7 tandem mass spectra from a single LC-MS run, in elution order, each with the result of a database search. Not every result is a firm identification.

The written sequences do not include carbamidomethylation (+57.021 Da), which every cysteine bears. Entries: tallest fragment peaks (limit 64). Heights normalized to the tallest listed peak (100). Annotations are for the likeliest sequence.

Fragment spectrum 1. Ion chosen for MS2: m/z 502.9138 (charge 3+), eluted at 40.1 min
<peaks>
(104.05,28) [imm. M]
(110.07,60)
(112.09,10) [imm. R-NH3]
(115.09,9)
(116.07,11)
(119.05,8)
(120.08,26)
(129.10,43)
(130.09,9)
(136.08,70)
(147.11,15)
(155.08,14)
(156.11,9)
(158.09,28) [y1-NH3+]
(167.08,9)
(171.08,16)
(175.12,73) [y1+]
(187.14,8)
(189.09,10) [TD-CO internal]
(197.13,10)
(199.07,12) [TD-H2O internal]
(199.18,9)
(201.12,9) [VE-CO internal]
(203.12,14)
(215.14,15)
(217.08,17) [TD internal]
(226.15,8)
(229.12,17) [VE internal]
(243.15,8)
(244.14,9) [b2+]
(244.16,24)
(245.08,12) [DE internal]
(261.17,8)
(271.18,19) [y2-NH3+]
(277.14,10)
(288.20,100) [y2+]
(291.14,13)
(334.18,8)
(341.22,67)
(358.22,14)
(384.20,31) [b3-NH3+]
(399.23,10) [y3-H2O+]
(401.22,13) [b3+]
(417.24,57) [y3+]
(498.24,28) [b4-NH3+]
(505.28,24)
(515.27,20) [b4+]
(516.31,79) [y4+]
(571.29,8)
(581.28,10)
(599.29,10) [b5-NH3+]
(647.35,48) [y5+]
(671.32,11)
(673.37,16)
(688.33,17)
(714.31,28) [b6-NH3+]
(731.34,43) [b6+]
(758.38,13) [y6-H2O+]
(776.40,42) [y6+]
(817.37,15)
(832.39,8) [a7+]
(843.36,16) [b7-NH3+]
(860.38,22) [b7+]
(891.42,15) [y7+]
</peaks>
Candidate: RSR(+0.98)NTDEMVELR (prob. 0.75) or RSRN(+0.98)TDEMVELR (prob. 0.20)
Localization is not certain.
Protein: Heterogeneous nuclear ribonucleoprotein K (HNRNPK, P61978)
Protein positions: 35-46

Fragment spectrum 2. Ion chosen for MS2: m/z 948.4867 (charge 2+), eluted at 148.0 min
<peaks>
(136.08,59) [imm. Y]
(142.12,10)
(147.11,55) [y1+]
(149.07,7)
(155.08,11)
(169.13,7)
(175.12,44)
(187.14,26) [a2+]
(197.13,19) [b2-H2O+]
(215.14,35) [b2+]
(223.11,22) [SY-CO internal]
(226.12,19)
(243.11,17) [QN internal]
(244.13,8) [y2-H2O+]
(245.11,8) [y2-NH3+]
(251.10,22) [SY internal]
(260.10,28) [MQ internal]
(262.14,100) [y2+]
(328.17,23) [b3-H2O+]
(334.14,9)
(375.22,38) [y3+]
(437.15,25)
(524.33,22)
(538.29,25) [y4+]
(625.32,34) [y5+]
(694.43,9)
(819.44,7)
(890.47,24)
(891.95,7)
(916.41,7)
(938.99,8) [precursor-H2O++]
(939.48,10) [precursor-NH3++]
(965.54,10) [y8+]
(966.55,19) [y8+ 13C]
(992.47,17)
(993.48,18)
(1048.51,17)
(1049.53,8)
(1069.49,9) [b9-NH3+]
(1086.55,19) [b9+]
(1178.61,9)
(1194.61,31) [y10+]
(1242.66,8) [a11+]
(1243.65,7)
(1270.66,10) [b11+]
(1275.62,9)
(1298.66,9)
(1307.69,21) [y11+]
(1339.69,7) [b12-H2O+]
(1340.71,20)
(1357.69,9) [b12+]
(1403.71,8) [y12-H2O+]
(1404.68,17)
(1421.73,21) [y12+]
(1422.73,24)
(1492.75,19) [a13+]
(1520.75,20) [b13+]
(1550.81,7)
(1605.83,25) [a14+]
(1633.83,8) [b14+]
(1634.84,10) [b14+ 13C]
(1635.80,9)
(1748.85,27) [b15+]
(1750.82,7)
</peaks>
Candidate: ITMQNLNDRLASYLDK as its M+1 isotope (prob. 0.90)
Monoisotopic mass: 1893.9618 Da
Matched intensity: 68%

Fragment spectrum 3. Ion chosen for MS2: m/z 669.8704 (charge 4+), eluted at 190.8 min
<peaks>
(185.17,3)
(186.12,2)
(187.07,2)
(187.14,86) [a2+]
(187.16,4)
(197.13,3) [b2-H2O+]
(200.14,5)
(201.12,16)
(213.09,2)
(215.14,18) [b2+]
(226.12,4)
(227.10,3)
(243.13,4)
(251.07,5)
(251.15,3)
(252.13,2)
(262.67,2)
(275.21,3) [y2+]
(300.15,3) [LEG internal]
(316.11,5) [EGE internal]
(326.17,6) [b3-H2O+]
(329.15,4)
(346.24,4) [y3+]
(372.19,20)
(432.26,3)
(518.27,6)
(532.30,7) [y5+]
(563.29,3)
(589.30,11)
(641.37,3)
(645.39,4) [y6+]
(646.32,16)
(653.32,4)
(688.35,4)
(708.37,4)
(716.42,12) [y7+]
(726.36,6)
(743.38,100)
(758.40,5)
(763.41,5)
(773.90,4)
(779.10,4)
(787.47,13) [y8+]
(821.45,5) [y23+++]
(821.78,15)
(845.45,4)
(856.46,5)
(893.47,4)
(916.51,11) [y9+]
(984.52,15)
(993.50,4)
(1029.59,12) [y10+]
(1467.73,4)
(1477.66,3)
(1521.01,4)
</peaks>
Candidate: TLEGELHDLRGQVAKLEAALGEAKK (prob. 0.90)
Monoisotopic mass: 2675.4606 Da
Matched intensity: 38%
Protein: Prelamin-A/C (LMNA, P02545)
Protein positions: 157-181

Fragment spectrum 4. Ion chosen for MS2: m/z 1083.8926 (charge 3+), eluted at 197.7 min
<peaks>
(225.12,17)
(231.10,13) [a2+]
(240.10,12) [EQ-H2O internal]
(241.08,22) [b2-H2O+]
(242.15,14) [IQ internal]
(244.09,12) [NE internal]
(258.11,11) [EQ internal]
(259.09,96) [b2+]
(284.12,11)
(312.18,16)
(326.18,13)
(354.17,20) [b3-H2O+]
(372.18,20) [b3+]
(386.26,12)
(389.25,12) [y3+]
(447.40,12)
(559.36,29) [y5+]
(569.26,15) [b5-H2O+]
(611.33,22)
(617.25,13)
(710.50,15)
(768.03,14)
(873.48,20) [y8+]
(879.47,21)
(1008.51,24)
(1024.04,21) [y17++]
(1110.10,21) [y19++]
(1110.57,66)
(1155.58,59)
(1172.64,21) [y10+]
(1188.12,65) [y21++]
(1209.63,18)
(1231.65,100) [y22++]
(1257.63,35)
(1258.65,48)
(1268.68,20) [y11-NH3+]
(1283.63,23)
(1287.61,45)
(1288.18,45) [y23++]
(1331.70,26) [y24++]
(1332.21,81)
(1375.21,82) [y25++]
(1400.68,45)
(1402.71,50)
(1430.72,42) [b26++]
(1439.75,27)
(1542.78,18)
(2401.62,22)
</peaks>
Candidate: EEIQSSISGVTAAYNREQLWLANEGLITR as its M+1 isotope (prob. 0.90)
Monoisotopic mass: 3247.6473 Da
Matched intensity: 50%
Protein: Ras GTPase-activating-like protein IQGAP1 (IQGAP1, P46940)
Protein positions: 723-751

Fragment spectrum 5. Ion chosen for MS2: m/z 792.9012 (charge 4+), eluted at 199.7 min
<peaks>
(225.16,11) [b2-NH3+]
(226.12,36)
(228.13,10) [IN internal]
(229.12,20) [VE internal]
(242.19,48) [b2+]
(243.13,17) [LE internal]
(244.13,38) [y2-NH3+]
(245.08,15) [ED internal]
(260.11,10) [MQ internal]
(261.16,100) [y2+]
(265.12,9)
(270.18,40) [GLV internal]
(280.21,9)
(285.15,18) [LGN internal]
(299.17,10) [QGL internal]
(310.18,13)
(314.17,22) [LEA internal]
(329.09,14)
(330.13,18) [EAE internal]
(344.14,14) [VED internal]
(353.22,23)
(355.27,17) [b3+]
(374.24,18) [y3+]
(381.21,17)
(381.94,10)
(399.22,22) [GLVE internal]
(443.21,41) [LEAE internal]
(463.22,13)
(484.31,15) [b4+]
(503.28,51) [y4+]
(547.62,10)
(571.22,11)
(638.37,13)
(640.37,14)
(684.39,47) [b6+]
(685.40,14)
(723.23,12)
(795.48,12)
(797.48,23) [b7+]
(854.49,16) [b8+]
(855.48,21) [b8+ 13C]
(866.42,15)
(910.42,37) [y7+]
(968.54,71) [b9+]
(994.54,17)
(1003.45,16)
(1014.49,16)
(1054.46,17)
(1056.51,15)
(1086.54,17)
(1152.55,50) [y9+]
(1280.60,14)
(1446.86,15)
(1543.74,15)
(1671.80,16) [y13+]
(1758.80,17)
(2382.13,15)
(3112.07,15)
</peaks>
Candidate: LKLEAELGNMQGLVEDFKNKYEDEINK as its M+1 isotope (prob. 0.85)
Monoisotopic mass: 3166.5856 Da
Matched intensity: 66%
Protein: Keratin, type II cytoskeletal 8 (KRT8, P05787)
Protein positions: 159-185

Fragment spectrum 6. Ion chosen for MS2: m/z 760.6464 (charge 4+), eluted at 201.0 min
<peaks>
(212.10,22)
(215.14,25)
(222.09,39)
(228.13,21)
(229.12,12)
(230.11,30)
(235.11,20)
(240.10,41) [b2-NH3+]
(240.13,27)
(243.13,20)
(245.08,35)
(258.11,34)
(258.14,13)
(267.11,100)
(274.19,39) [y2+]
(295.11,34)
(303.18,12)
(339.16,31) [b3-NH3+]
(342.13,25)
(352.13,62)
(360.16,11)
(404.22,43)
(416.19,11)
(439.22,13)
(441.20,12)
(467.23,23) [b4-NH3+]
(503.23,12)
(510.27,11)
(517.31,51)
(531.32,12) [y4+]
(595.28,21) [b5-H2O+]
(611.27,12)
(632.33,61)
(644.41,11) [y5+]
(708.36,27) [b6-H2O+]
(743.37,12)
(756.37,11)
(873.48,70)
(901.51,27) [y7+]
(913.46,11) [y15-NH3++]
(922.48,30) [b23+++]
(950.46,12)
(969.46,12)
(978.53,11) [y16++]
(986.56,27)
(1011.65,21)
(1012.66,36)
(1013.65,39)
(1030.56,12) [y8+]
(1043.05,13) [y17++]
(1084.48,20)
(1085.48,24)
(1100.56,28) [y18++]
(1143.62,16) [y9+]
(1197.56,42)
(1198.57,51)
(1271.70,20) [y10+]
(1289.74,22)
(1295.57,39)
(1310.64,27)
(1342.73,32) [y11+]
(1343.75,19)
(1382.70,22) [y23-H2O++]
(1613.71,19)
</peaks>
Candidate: QQVQELLDELDEQKAQLEEQLKEVR as its M+1 isotope (prob. 0.90)
Monoisotopic mass: 3037.5568 Da
Matched intensity: 25%
Protein: Epidermal growth factor receptor substrate 15 (EPS15, P42566)
Protein positions: 392-416

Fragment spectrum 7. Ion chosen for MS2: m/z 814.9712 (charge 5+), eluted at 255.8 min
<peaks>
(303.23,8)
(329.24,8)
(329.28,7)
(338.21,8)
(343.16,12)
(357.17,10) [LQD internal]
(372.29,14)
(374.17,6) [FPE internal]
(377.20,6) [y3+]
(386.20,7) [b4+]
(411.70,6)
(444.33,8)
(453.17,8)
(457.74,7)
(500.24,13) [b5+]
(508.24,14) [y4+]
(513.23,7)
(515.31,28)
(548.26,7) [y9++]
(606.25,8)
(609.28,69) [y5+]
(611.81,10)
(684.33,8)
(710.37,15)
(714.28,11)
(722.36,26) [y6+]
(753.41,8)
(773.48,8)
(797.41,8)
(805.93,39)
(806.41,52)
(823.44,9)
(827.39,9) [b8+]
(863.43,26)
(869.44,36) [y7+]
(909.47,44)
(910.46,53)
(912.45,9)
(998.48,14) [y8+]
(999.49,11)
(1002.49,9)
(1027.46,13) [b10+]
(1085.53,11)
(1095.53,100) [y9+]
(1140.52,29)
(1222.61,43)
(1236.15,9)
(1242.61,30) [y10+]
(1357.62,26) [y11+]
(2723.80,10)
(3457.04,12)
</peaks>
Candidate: SLGQNPTEAELQDMINEVDADGN(+0.98)GTIDFPEFLTMMAR (prob. 0.50) or SLGQNPTEAELQDMINEVDADGNGTIDFPEFLTMMAR as its M+1 isotope (prob. 0.20) or SLGQNPTEAELQDMIN(+0.98)EVDADGNGTIDFPEFLTMMAR (prob. 0.10) or SLGQNPTEAELQ(+0.98)DMINEVDADGNGTIDFPEFLTMMAR (prob. 0.05)

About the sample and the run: The material is from Homo sapiens. Experimental condition: material: colon mucosa biopsy; clinical group: rheumatoid arthritis, gastrointestinal healthy; method: label-free LC-MS/MS, Q Exactive Plus, positive DDA. Digestion protease: trypsin. Fragmentation = HCD.